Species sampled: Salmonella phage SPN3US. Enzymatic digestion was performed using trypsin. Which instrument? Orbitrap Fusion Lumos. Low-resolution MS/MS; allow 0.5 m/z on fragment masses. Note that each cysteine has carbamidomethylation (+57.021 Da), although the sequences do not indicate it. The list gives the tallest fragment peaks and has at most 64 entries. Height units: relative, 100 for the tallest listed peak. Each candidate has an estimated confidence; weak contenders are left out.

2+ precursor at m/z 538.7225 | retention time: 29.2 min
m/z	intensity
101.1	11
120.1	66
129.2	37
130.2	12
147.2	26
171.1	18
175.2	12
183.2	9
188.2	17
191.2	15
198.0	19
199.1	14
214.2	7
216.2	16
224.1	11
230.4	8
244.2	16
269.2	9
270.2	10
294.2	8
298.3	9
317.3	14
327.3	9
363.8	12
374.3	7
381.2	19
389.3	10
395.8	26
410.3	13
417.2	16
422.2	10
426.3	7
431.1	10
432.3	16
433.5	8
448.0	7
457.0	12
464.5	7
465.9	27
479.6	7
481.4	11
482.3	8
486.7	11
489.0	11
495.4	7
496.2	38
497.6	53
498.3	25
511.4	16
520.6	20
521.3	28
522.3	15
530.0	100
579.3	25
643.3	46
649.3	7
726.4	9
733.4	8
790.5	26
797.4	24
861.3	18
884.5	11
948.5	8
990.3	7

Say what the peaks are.
147.2 → y1+ +K
294.2 → y2+ +M[Oxidation]
381.2 → y3+ +S
496.2 → y4+ +D
643.3 → y5+ +M[Oxidation]
790.5 → y6+ +F
395.8 → y6++
861.3 → y7+ +A
948.5 → y8+ +S
216.2 → b2+ +QS
129.2 → y1-H2O+
269.2 → b3-H2O+
270.2 → b3-NH3+
417.2 → b4-NH3+
101.1 → a1+
188.2 → a2+
530.0 → precursor-H2O++
120.1 → Imm-F

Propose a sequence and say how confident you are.
QSAFM[Oxidation]DSM[Oxidation]K
How sure: confident

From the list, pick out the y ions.
y1, y2, y3, y4, y5, y6, y7 and y8.

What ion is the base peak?
For m/z 530.0, the assignment is precursor-H2O++: the whole peptide after loss of water.